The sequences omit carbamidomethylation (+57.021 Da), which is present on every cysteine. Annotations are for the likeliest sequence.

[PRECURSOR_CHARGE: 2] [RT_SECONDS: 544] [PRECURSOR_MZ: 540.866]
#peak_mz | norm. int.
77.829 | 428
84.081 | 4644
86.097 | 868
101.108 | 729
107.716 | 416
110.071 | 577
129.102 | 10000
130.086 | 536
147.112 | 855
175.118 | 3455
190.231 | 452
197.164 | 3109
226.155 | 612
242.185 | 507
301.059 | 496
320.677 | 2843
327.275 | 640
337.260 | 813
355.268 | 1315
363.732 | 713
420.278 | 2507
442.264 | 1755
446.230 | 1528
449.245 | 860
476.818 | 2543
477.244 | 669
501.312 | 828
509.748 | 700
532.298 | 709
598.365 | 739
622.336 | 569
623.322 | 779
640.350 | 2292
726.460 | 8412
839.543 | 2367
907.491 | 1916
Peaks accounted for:
- 147.112: y1 +K
- 501.312: y4 +PTR
- 726.460: y6 +PK
- 363.732: y6 2+
- 839.543: y7 +L
- 420.278: y7 2+
- 476.818: y8 2+ +I
- 242.185: b2 +KI
- 355.268: b3 +L
- 129.102: y1-H2O
- 130.086: y1-NH3
- 337.260: b3-H2O
- 101.108: a1
- 327.275: a3
- 84.081: immonium K-NH3
- 86.097: immonium L/I
Putative peptide: KILPKPTRK
Match probability: 99%
Could also be: none
Modified residues: none; Source protein: 40S ribosomal protein S7 (100114772, A0A7M7QMA7); Organism: Nasonia vitripennis; Measured neutral mass: 1079.717 Da; Order taken from the database: P4-K5, P6-R8

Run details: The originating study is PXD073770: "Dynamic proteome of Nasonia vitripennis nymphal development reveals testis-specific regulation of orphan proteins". Sample origin: Nasonia vitripennis. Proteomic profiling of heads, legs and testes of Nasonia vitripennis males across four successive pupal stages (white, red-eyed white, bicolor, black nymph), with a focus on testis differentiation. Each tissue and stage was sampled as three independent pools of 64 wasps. Digest: trypsin. MS used: Q Exactive HF.